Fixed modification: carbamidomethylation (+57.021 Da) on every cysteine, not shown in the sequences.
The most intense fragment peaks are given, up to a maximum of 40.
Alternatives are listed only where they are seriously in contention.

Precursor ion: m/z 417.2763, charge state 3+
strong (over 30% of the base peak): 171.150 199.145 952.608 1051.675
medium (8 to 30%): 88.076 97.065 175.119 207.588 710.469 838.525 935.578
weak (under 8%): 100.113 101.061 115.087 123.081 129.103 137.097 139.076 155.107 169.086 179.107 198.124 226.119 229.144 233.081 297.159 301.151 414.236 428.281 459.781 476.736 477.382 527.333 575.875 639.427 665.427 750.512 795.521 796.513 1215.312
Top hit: VVVPQALRVLR - very strong, 99%
Theoretical neutral mass: 1248.8030 Da
Precursor error: +3.2 ppm
Bond coverage: 5 of 10
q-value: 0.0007
Precursor neutral mass: 1248.807 Da
Explained peaks:
- 175.119: y1+
- 428.281: y7++
- 952.608: y8+
- 1051.675: y9+
- 575.875: y10++
- 199.145: b2+
- 639.427: y5-NH3+
- 710.469: y6-NH3+
- 838.525: y7-NH3+
- 935.578: y8-NH3+
- 171.150: a2+
- 198.124: int PQ-CO
- 226.119: int PQ
- 297.159: int PQA

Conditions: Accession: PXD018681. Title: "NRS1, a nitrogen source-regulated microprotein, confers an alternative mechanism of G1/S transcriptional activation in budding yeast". Organism of origin: Saccharomyces cerevisiae. Freezer-mill lysis, anti-MYC immunoprecipitation on protein G Sepharose, SDS-PAGE whole-lane excision, in-gel trypsin digestion; C18 nanoLC (56-min gradient) on Q Exactive HF, top-15 data-dependent HCD. Experimental condition: strain: S288C (BY4741); material: cells; extract: anti-MYC immunoprecipitate. Proteins were digested with trypsin. Acquisition was done on Q Exactive HF.